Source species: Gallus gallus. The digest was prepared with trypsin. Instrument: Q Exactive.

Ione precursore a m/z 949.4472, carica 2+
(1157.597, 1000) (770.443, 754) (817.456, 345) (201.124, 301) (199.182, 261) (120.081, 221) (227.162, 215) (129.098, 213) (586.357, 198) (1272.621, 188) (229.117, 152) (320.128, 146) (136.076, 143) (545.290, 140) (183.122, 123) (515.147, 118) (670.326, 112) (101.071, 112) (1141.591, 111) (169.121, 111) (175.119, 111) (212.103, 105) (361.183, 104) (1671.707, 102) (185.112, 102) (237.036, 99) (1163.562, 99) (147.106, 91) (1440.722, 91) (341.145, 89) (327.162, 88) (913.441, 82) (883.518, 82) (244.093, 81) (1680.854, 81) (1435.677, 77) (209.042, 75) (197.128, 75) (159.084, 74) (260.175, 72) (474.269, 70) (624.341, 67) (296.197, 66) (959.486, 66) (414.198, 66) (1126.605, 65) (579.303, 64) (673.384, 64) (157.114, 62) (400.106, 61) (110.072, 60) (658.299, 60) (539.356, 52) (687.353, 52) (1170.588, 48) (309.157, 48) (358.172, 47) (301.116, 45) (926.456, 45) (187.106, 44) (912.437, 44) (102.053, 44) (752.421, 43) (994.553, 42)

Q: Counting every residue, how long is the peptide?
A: 16 residues long.

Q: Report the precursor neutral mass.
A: First m/z − 1.00728, then × 2: 1896.880 Da.

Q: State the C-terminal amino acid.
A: The residue is arginine (R).

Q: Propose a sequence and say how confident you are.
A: LLSC(+45.99)YDPNEPVFLGER
Estimated confidence: 99%

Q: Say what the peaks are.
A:
ion	m/z
immonium F	120.081
immonium Y	136.076
y1	175.119
a2	199.182
b3-H2O	296.197
int PNE	341.145
y3	361.183
y4	474.269
y10²⁺	579.303
y7	817.456
y10	1157.597
y11	1272.621
y12	1435.677
y14	1671.707

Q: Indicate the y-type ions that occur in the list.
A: y1, y3, y4, y7, y10, y11, y12 and y14.

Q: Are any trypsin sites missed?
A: Missed sites: 0.